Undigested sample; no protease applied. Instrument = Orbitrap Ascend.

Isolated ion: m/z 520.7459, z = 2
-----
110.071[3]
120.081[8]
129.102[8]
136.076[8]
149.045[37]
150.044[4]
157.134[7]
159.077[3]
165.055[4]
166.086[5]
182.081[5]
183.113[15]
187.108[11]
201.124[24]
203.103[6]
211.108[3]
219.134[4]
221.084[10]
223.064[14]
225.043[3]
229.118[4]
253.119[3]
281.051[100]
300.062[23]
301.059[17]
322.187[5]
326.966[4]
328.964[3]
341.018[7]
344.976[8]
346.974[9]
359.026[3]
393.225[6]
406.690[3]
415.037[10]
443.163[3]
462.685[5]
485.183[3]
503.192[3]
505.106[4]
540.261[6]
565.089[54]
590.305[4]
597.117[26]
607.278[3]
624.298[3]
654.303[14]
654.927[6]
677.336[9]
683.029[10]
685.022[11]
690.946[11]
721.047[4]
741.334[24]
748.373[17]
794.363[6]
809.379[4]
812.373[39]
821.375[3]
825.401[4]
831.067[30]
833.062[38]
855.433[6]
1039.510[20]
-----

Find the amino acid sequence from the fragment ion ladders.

The precursor, m/z 520.7459 with charge state 2+, has neutral mass 1039.477 Da.

For the y series, read from the C-terminus and start from water plus a proton (19.018):
y1 166.086: +147.068 = F
y2 322.187: +156.101 = R
y3 393.225: +71.038 = A
y4 540.261: +147.036 = M(+15.99)
y5 654.303: +114.042 = N
y6 741.334: +87.031 = S
y7 812.373: +71.039 = A
Delta mass, final y ion to intact peptide (MH+): 228.11 = a gap that may be D + L/I, or E + V, or M + P (this step gives no order)

Reading, N- to C-terminus: [228.11 Da]ASNM(ox)ARF (unresolved stretches are given as masses).

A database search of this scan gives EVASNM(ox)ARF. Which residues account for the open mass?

228.11: EV, 228.111 by calculation
Calculated mass 1039.476 Da; observed 1039.477 Da.

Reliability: 0.99
What each peak is: [(120.081, "imm(F)"), (166.086, "y1+"), (201.124, "a2+"), (211.108, "b2-H2O+"), (229.118, "b2+"), (322.187, "y2+"), (393.225, "y3+"), (406.690, "y7++"), (540.261, "y4+"), (590.305, "y5-CH4SO+"), (654.303, "y5+"), (677.336, "y6-CH4SO+"), (741.334, "y6+"), (748.373, "y7-CH4SO+"), (794.363, "y7-H2O+"), (812.373, "y7+")]